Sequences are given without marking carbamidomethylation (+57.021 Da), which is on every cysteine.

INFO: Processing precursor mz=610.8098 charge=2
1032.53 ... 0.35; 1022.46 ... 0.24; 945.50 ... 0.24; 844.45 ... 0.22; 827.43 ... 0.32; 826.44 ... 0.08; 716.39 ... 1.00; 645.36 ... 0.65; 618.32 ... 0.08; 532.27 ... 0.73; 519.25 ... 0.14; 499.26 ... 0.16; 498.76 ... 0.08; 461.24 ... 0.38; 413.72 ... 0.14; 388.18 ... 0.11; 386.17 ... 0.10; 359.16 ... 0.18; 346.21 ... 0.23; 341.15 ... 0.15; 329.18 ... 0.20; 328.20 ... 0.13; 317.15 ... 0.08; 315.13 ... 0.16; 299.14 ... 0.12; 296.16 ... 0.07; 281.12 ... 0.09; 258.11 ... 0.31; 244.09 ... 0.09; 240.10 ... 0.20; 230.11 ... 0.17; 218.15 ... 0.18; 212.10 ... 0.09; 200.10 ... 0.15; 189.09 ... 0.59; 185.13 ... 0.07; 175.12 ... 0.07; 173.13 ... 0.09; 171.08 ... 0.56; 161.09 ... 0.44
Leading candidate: STSTQALADQAK (confidence 99%)
PTMs: none
Calculated mass: 1219.6044 Da
Explained intensity: 86%
Bonds covered: 9 of 11
Protein's organism: Ruegeria pomeroyi
Cleavage: one end was not made by the enzyme
Order not fixed by the main ion series: S1-T2, A11-K12
Marked peaks: {"161.09": "a2", "171.08": "b2-18", "185.13": "internal-AL", "189.09": "b2", "200.10": "internal-QA", "212.10": "internal-TQ-18", "218.15": "y2", "230.11": "internal-TQ", "244.09": "internal-DQ", "258.11": "b3-18", "299.14": "internal-STQ-18", "315.13": "internal-ADQ", "317.15": "internal-STQ", "328.20": "y3-18", "329.18": "y3-17", "346.21": "y3", "359.16": "b4-18", "386.17": "internal-ADQA", "388.18": "internal-STQA", "413.72": "y8-18^2+", "461.24": "y4", "532.27": "y5", "645.36": "y6", "716.39": "y7", "826.44": "y8-18", "827.43": "y8-17", "844.45": "y8", "945.50": "y9", "1032.53": "y10"}

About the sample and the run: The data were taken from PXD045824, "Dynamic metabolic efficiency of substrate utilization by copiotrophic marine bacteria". Species in the dataset: Alteromonas macleodii and Ruegeria pomeroyi DSS-3. Sample details: strain: DSS-3; material: cells; medium: acetate. Proteolysis: trypsin. Measurements were performed with Orbitrap Fusion as the instrument.